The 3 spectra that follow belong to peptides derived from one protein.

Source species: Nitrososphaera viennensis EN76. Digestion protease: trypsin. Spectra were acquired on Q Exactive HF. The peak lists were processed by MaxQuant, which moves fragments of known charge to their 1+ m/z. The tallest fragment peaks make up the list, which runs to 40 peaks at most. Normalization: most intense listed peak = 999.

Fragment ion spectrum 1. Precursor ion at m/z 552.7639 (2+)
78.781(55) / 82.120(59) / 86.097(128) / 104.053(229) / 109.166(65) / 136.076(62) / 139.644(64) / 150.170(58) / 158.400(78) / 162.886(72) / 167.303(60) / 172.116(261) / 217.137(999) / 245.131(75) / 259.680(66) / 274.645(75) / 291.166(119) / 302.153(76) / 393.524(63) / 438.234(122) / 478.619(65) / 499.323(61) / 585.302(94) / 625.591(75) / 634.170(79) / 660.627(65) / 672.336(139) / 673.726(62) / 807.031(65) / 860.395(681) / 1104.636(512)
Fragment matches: 217.137: a2 | 860.395: y8 | 104.053: immonium M | 672.336: y6 | 86.097: immonium L/I | 438.234: y4 | 291.166: y3 | 585.302: y5 | 302.153: b3 | 245.131: b2
Proposed peptides:
1) MIGMSFFGSK | very strong

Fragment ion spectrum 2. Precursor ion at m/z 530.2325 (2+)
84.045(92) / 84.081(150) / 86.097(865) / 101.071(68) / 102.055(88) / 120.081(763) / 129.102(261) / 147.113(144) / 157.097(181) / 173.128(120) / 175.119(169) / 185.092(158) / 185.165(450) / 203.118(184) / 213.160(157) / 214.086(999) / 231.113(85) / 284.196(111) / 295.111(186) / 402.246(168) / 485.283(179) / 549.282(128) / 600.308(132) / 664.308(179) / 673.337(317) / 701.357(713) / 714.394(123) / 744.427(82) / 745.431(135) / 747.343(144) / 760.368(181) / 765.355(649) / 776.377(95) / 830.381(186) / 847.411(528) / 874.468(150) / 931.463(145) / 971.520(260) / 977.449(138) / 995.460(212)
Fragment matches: 86.097: immonium L/I | 120.081: immonium F | 701.357: y7-64 | 765.355: y7 | 295.111: b2 | 485.283: y5-64 | 664.308: y6 | 175.119: y1 | 402.246: y4 | 747.343: y7-18 | 600.308: y6-64 | 549.282: y5 | 231.113: b2-64
Proposed peptides:
1) FM(ox)TDM(ox)GGLR | very strong

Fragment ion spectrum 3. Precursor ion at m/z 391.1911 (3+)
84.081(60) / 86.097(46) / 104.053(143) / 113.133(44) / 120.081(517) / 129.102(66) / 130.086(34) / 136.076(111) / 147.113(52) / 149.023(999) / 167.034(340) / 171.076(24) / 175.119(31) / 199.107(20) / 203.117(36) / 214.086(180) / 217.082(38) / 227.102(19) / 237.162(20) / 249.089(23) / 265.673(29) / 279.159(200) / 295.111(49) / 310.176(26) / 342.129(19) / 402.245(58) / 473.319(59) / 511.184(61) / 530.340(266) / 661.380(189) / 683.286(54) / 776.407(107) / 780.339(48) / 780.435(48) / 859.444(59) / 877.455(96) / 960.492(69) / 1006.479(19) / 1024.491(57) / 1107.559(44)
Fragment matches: 120.081: immonium F | 530.340: y5 | 661.380: y6 | 104.053: immonium M | 776.407: y7 | 877.455: y8 | 960.492: y9-64 | 129.102: y1-18 | 511.184: b4 | 84.081: immonium K-17 | 473.319: y4 | 859.444: y8-18 | 1024.491: y9 | 147.113: y1 | 295.111: b2 | 86.097: immonium L/I | 217.082: int. TD | 130.086: y1-17 | 265.673: y5^2 | 249.089: int. M(ox)T | 237.162: y4^2 | 1006.479: y9-18
Proposed peptides:
1) FM(ox)TDMGGLRK | very strong

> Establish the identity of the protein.
NADH-quinone oxidoreductase subunit L (nuoL, A0A060HJE3).

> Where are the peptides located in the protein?
FMTDMGGLR (404-412), FMTDMGGLRK (404-413), MIGMSFFGSK (478-487).

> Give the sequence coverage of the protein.
They cover 3% of the protein, 20 of its 687 residues.